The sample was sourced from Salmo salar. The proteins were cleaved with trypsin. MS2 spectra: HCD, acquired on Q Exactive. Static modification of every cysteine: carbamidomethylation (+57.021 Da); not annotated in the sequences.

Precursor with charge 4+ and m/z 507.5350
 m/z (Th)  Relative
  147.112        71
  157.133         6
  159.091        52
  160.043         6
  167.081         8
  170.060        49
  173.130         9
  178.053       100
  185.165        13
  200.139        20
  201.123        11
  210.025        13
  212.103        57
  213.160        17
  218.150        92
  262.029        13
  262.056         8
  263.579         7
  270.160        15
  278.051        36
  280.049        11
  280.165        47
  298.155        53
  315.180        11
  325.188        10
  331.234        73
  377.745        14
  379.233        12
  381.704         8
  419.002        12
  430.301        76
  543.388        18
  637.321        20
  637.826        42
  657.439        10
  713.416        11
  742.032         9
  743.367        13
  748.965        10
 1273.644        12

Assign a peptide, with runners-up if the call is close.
{"WKELGEKLSSDPNIVIAK": "almost certain"}

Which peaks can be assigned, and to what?
y1 = 147.11, immonium W = 159.09, int IV-CO = 185.17, y2-H2O = 200.14, y2-NH3 = 201.12, int PN = 212.10, int IV = 213.16, y2 = 218.15, b2-NH3 = 298.16, b2 = 315.18, int PNI = 325.19, y3 = 331.23, y7^2 = 377.75, y4 = 430.30, y5 = 543.39, b11^2 = 637.32, y6 = 657.44, b6 = 743.37, b11 = 1273.64

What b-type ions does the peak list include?
b2, b6 and b11.

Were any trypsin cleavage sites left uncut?
2; cleavage was missed after K2 and K7.

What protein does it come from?
Protein disulfide-isomerase (PDIA3, B5X1H7), residues 405 to 422; the same sequence is also encoded elsewhere (other genes: 1).